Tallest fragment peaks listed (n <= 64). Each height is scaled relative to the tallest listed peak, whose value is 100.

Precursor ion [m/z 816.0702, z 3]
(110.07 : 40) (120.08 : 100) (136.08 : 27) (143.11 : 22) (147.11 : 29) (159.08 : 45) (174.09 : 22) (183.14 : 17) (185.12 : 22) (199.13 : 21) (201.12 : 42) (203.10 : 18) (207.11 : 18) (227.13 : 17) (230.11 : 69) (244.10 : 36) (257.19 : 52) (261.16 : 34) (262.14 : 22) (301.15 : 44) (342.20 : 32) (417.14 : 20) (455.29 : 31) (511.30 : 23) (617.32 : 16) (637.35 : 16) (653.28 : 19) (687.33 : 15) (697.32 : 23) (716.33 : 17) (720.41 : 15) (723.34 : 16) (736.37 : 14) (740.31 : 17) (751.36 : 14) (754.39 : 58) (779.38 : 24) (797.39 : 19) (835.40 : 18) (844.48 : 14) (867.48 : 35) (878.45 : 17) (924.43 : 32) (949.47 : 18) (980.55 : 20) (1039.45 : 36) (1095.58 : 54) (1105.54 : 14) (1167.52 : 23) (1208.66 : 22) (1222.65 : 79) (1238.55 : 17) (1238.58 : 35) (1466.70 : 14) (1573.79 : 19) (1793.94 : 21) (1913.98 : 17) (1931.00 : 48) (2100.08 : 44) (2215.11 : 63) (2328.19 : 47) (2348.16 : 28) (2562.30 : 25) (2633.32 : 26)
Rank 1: [+42.0106]-MENVHSLADQALDLLHQNIDK, 0.99
PTMs: acetylation on the N-terminus; Molecular formula: C104H168N30O36S; Error: -2.9 ppm; Cleavages seen: 15 of 20; Measured neutral mass: 2445.189 Da
Matched peaks:
y1	147.11
y2	262.14
y5	617.32
y6	754.39
y7	867.48
y8	980.55
y9	1095.58
y10	1208.66
y16	1793.94
y17	1931.00
b3	417.14
b5	653.28
b6	740.31
b8	924.43
b9	1039.45
b10	1167.52
b11	1238.55
y6-H2O	736.37
y17-NH3	1913.98
int. LDL	342.20
int. LDLL	455.29
immonium H	110.07

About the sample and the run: The peptides come from proteins digested with trypsin.